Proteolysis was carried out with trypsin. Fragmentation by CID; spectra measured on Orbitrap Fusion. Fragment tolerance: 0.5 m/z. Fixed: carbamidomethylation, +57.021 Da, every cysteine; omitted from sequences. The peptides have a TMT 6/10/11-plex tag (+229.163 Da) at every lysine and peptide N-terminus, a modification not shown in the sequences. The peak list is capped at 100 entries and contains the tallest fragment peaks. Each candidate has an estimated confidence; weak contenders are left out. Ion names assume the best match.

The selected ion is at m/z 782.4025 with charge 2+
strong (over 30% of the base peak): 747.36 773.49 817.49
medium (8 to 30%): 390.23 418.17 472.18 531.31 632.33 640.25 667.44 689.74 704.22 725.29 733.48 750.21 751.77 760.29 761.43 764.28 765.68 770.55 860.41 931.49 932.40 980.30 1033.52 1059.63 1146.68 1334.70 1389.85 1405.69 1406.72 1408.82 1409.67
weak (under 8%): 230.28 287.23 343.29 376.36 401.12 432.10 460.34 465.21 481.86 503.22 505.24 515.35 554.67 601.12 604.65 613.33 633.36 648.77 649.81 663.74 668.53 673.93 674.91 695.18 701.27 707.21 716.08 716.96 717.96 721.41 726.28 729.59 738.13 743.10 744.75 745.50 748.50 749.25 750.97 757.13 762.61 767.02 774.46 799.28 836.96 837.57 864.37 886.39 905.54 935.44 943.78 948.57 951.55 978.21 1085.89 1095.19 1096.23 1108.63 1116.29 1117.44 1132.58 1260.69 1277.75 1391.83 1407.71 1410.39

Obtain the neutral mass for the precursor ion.
Applying (m/z − 1.00728) × 2 yields 1562.790 Da.

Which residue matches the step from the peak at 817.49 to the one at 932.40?
Taking the difference yields 114.91, in agreement with aspartate (D), residue mass 115.03.

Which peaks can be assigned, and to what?
505.24,y4
704.22,y6
817.49,y7
932.40,y8
1033.52,y9
1277.75,y11
287.23,b1
531.31,b3
632.33,b4
747.36,b5
860.41,b6
931.49,b7
1059.63,b8
1260.69,b10
390.23,a2
503.22,a3
418.17,y3 or b2
1146.68,b9 or y10
773.49,precursor-H2O^2
748.50,b5 iso1

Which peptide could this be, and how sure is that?
GMLTDLAQSNER
Posterior probability: 0.99
Close rivals: none close

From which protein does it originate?
E3 ubiquitin-protein ligase HECTD1 (PAPYR_6652, A0ABQ8UEZ9), residues 180 to 191.

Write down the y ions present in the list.
y4, y6, y7, y8, y9 and y11.

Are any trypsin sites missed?
Missed sites: 0.

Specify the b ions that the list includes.
b1, b3, b4, b5, b6, b7, b8 and b10.